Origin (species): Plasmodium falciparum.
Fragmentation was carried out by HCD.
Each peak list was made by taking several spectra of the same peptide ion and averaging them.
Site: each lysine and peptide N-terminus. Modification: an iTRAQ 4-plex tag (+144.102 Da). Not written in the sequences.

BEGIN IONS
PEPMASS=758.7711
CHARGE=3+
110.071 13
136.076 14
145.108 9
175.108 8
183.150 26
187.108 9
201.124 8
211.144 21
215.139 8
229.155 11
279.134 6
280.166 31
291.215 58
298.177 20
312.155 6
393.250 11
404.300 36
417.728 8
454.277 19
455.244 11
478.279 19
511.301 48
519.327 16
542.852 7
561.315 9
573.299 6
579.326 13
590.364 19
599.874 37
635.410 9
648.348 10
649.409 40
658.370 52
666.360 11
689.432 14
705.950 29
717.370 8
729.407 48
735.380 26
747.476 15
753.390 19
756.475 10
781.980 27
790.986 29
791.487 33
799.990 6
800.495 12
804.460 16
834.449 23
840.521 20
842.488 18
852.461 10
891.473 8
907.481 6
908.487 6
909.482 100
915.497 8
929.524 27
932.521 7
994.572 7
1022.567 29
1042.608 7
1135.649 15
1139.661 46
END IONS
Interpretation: FSVTSSVGILPLSIAFGYK
Probability: 99%
Calculated mass: 2273.2915 Da; Intensity explained: 60%
Fragment matches:
  291.215 y1
  454.277 y2
  511.301 y3
  658.370 y4
  729.407 y5
  842.488 y6
  929.524 y7
  1042.608 y8
  1139.661 y9
  478.279 b3
  579.326 b4
  666.360 b5
  753.390 b6
  852.461 b7
  909.482 b8
  1022.567 b9
  1135.649 b10
  561.315 b4-H2O
  648.348 b5-H2O
  735.380 b6-H2O
  834.449 b7-H2O
  891.473 b8-H2O
  994.572 a9
  183.150 LP-CO internal
  187.108 SV internal
  201.124 VT internal
  211.144 LP internal
  280.166 PLS-H2O internal
  298.177 PLS internal
  136.076 immonium Y
  145.108 intact tag